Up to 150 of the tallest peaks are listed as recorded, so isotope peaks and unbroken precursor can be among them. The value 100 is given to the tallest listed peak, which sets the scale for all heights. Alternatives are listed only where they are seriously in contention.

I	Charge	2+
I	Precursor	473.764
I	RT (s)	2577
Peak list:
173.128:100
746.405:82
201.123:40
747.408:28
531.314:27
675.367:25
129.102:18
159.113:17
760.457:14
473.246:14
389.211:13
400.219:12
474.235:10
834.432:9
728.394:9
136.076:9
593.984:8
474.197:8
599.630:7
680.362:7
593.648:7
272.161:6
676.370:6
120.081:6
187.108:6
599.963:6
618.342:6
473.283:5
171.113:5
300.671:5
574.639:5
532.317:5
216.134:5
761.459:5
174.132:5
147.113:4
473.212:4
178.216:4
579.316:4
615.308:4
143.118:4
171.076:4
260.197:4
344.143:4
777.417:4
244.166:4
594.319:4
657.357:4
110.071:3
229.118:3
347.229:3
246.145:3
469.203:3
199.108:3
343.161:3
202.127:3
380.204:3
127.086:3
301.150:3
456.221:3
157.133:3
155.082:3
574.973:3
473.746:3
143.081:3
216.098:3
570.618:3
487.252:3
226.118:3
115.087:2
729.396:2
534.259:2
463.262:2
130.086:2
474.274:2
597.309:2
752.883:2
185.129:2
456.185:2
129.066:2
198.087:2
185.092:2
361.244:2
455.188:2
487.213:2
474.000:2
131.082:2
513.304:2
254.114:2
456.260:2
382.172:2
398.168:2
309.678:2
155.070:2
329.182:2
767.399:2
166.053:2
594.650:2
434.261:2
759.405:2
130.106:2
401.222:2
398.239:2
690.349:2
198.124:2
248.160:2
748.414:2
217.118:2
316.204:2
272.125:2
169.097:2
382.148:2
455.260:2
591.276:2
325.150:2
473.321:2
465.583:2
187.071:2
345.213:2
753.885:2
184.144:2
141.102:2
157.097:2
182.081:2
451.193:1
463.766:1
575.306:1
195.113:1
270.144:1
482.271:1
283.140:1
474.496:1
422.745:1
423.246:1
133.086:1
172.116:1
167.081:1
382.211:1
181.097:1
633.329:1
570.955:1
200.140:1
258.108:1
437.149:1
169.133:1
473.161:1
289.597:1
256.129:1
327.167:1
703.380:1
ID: SLAGSPSSKL
Estimated confidence: 99%
Share of listed intensity explained: 52%
Bonds covered: 7 of 9
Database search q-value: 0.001
From protein: Peroxisomal bifunctional enzyme (EHHADH, Q08426)
Taxon: Homo sapiens
Observed mass: 945.513 Da
Order not fixed by the main ion series: S1-L2, K9-L10
Interpreted peaks:
129.066 int AG
157.097 int SP-CO
157.133 int LA-CO
167.081 int SP-H2O
173.128 a2
174.132 a2 iso1
185.092 int SP
185.129 int LA
198.087 int AGS-H2O
198.124 int SK-H2O
201.123 b2
202.127 b2 iso1
216.098 int AGS
216.134 int SK
244.166 a3
254.114 int SPS-H2O
260.197 y2
272.125 int SPS
272.161 b3
300.671 y6-H2O++
309.678 y6++
329.182 b4
347.229 y3
400.219 int PSSK
401.222 int PSSK iso1
434.261 y4
513.304 y5-H2O
531.314 y5
532.317 y5 iso1
618.342 y6
657.357 y7-H2O
675.367 y7
676.370 y7 iso1
728.394 y8-H2O
729.396 y8-H2O iso1
746.405 y8
747.408 y8 iso1
748.414 y8 iso2

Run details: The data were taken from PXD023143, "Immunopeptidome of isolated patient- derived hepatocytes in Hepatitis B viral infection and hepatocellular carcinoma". The biological source of the sample is Homo sapiens. Conditions of this sample: extract: HLA-I bound peptides (immunoprecipitation). Digestion enzyme: none used. Fragmentation was carried out by HCD, with Orbitrap Fusion Lumos as the instrument.